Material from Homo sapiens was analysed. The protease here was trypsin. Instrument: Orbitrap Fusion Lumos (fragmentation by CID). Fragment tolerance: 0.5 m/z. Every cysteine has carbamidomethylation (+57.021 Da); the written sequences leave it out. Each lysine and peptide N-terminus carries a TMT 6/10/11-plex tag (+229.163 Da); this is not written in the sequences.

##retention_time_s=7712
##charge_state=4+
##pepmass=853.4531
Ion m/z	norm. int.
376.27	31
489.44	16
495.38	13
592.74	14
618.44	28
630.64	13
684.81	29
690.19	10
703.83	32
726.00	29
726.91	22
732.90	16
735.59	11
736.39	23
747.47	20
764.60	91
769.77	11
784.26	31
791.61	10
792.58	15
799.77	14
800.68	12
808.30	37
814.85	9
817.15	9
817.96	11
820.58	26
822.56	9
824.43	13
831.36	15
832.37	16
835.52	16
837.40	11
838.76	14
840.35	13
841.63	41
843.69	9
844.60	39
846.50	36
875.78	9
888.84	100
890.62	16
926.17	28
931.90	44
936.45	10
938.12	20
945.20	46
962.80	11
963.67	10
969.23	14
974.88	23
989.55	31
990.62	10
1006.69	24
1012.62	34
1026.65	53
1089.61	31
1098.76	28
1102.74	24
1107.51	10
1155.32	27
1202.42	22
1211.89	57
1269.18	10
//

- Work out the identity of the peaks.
  376.27: y1 +K, 489.44: y2 +L, 618.44: y3 +E, 747.47: y4 +E, 989.55: y6 +NQ, 495.38: y6++, 1102.74: y7 +L, 726.00: b12++, 888.84: b15++ +PEV, 945.20: b16++ +L, 1026.65: b17++ +Y, 1098.76: b19++ +GS, 1155.32: b20++ +L, 1211.89: b21++ +L, 1089.61: b19-H2O++, 990.62: y6 13C

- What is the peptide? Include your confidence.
  NNIVDAANNHSAPEVLYGSLLNQEELK
P(correct): 0.99

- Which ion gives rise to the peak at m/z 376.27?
  The ion observed at m/z 376.27 is y1. It represents the last residue (K), charge 1+.